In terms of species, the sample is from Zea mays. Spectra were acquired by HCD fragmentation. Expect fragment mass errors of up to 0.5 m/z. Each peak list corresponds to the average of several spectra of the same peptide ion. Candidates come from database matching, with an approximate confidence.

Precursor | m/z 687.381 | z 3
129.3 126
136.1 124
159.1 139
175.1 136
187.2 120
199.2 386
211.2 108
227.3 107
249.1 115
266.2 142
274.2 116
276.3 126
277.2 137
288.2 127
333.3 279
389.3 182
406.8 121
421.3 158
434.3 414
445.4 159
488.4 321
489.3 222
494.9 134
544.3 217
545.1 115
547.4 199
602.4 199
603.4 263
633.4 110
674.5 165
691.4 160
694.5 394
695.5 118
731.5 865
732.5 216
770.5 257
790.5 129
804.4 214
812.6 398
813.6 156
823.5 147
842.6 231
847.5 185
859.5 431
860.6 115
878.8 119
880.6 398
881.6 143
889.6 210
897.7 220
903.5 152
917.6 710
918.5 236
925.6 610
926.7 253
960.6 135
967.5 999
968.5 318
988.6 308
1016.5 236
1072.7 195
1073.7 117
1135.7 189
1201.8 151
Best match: FANRIPLLFEQGADVITR
Assignment confidence: 99%
Modified residues: none | Residues the ladder does not order: F1-N3, R4-I5, P6-L7
Ions assigned: 175.1 -> y(1), 276.3 -> y(2), 389.3 -> y(3), 488.4 -> y(4), 603.4 -> y(5), 674.5 -> y(6), 731.5 -> y(7), 859.5 -> y(8), 988.6 -> y(9), 494.9 -> y(9)²⁺, 1135.7 -> y(10), 333.3 -> b(3), 602.4 -> b(5), 812.6 -> b(7), 406.8 -> b(7)²⁺, 925.6 -> b(8), 1072.7 -> b(9), 1201.8 -> b(10), 897.7 -> a(8), 732.5 -> y(7) isotope, 813.6 -> b(7) isotope, 860.6 -> y(8) isotope, 926.7 -> b(8) isotope, 1073.7 -> b(9) isotope